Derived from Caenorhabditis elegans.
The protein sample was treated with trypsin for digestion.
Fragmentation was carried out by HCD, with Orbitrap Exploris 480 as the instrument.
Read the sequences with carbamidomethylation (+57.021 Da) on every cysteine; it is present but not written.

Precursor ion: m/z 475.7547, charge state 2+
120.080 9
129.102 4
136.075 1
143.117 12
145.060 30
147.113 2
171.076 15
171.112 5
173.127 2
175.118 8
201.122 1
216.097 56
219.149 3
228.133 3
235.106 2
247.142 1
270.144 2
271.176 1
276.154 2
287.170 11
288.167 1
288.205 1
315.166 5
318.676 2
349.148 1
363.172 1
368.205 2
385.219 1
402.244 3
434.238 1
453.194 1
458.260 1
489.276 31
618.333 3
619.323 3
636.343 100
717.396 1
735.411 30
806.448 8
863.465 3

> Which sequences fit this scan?
SGAVFSNLR, 99%

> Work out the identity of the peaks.
imm(F) at 120.080, internal AV-CO at 143.117, b2 at 145.060, internal AV at 171.112, y1 at 175.118, b3 at 216.097, internal VF-CO at 219.149, internal NL at 228.133, internal FS at 235.106, internal VF at 247.142, y2-NH3 at 271.176, a4 at 287.170, y2 at 288.205, b4 at 315.166, y5++ at 318.676, internal FSN at 349.148, y6++ at 368.205, y3-NH3 at 385.219, y3 at 402.244, y4 at 489.276, y5-H2O at 618.333, y5-NH3 at 619.323, y5 at 636.343, y6-H2O at 717.396, y6 at 735.411, y7 at 806.448, y8 at 863.465

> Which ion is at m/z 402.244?
The m/z 402.244 peak is y3, meaning the last 3 residues (NLR), charge 1+.

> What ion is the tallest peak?
The ion y5 accounts for m/z 636.343: the last 5 residues (FSNLR), charge 1+.

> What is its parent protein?
Coronin-7 (pod-1, K8ESK9), residues 612 to 620.